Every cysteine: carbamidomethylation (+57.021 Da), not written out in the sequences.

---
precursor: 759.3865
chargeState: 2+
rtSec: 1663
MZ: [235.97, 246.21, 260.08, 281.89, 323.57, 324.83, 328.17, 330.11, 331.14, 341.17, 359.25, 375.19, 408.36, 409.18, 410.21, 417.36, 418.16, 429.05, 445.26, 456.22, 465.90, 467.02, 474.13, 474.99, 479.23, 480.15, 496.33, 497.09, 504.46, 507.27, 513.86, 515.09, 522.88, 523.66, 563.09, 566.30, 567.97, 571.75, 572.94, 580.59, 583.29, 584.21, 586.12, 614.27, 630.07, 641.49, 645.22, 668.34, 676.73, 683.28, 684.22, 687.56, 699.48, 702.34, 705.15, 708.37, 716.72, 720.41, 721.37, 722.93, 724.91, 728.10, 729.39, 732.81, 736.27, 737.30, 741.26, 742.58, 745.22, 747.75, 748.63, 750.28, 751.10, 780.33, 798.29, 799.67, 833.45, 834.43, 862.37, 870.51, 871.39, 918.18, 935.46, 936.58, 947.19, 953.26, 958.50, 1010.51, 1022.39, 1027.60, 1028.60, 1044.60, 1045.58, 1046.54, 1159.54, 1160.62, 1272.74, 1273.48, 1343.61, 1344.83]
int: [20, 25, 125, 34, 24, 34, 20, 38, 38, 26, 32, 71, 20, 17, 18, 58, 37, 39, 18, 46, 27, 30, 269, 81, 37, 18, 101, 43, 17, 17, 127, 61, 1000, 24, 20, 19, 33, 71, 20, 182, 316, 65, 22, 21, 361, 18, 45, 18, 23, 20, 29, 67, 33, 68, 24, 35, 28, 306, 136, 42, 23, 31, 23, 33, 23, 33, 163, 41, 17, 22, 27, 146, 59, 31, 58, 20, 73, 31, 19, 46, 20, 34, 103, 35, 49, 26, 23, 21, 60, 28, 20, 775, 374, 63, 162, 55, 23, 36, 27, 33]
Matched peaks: y2 (246.21), y4 (496.33), y5 (583.29), y6 (720.41), y7 (833.45), y9 (1044.60), y9(2+) (522.88), y11(2+) (630.07), b3 (260.08), b5 (474.13), b8 (798.29), b9 (935.46), b10 (1022.39), b12 (1272.74), b13 (1343.61), y6-H2O (702.34), y9-NH3 (1027.60), y9-H2O(2+) (513.86), b5-H2O (456.22), b8-H2O (780.33), a4 (331.14), y10(2+) or b11(2+) (580.59), b11 or y10 (1159.54), precursor-H2O(2+) (750.28), b5 isotope (474.99), y5 isotope (584.21), y6 isotope (721.37), y7 isotope (834.43), b9 isotope (936.58), y9-NH3 isotope (1028.60), y9 isotope (1045.58)
Match: SGDVDPNLHSHLAR
Probability correct: 99%
Theoretical neutral mass: 1516.7383 Da; Intensity explained: 69%; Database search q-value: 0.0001; Precursor neutral mass: 1516.758 Da; Stretches of unproven order: S1-D3, V4-D5, P6-N7, H11-L12

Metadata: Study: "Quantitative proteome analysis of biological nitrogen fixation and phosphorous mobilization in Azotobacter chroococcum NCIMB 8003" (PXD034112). The sample: organism: Azotobacter chroococcum; strain: NCIMB 8003; material: cells. The protease here was trypsin. Data were collected with CID fragmentation on Orbitrap Fusion. The fragment scans are low resolution (about ±0.5 m/z).